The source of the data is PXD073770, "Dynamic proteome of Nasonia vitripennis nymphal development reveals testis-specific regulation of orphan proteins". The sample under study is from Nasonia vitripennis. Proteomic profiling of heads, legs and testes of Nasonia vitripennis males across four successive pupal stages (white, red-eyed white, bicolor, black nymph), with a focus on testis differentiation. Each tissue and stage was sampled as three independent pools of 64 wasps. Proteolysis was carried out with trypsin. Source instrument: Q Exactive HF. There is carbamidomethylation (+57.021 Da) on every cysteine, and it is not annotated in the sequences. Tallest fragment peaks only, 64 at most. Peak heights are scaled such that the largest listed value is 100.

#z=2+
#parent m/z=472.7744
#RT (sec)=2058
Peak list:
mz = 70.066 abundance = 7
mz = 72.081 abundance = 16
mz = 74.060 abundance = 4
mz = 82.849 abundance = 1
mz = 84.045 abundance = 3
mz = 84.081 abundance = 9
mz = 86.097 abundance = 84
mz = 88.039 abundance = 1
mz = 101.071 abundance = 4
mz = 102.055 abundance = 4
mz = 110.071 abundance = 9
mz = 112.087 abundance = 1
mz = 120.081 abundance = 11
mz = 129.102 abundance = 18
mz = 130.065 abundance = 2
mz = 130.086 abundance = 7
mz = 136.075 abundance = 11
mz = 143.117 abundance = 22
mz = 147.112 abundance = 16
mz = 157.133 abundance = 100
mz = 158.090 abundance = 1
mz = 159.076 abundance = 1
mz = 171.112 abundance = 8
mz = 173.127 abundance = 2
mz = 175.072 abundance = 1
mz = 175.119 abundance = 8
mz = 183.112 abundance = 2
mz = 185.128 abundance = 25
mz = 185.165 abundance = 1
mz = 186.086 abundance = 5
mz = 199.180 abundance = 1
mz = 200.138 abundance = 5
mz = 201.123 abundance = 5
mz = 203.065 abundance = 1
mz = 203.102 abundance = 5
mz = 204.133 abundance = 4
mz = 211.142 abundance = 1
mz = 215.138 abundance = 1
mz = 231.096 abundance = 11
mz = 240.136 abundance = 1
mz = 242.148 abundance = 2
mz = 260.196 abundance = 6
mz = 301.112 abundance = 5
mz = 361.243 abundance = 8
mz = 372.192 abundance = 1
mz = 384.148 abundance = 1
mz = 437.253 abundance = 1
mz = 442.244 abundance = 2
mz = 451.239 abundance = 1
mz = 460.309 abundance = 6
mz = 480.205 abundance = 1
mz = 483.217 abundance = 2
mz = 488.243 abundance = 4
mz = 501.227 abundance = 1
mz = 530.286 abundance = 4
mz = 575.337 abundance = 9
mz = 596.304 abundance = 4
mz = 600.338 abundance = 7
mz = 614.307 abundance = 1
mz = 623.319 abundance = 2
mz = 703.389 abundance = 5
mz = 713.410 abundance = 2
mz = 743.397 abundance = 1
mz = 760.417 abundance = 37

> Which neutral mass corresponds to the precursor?
First m/z − 1.00728, then × 2: 943.534 Da.

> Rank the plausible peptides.
ALGQDVTIK [firm]

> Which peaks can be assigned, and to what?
[(157.13, "a2"), (86.10, "L/I immonium"), (760.42, "y7"), (185.13, "b2"), (143.12, "internal LG-CO"), (129.10, "y1-H2O"), (72.08, "V immonium"), (147.11, "y1"), (84.08, "K-NH3 immonium"), (575.34, "y5"), (171.11, "internal LG"), (361.24, "y3"), (130.09, "y1-NH3"), (260.20, "y2"), (460.31, "y4"), (186.09, "internal GQ"), (703.39, "y6"), (201.12, "internal VT"), (301.11, "internal GQD"), (101.07, "Q immonium"), (74.06, "T immonium"), (84.05, "Q-NH3 immonium"), (242.15, "b3"), (183.11, "internal VT-H2O"), (173.13, "internal VT-CO"), (88.04, "D immonium"), (437.25, "y8++"), (743.40, "y7-NH3"), (215.14, "internal TI"), (158.09, "internal GQ-CO")]